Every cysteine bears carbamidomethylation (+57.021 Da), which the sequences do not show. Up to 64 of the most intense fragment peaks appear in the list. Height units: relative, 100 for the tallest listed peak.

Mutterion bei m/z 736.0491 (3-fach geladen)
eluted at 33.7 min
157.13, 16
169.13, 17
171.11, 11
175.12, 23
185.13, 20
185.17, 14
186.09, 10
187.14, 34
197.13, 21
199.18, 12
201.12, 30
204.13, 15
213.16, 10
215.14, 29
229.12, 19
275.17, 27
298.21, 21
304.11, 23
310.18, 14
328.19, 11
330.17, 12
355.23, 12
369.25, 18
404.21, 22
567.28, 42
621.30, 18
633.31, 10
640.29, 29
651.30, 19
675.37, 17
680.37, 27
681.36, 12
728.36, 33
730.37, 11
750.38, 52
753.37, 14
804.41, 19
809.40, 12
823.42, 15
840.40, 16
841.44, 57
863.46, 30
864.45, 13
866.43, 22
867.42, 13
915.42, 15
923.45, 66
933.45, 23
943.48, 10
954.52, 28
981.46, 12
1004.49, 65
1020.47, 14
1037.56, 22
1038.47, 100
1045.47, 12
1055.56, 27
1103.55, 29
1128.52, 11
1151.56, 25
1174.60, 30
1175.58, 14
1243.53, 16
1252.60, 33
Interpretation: IKDGQADLITLDGGEIYEAGK - 99%
Molecular formula: C96H156N24O35 | Explained intensity: 49% | Bonds covered: 12 of 20 | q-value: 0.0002 | Stretches of unproven order: I1-D7, E15-I16, G20-K21
Matched peaks: 204.13: y2, 275.17: y3, 404.21: y4, 567.28: y5, 809.40: y7, 866.43: y8, 923.45: y9, 1038.47: y10, 1151.56: y11, 1252.60: y12, 728.36: b7, 841.44: b8, 954.52: b9, 1055.56: b10, 1020.47: y10-H2O, 823.42: b8-H2O, 1037.56: b10-H2O, 730.37: prec-NH3+++, 186.09: internal-GQ, 187.14: internal-IT-CO, 197.13: internal-IT-H2O, 201.12: internal-DL-CO, 215.14: internal-IT, 229.12: internal-DL, 330.17: internal-TLD

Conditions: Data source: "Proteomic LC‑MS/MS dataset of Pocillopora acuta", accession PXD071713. The sample was taken from Pocillopora acuta. Sample conditions: material: whole larvae (pool of 10); time: stage 4 settler. Enzyme: trypsin. The instrument was Q Exactive HF, and the fragmentation method was HCD.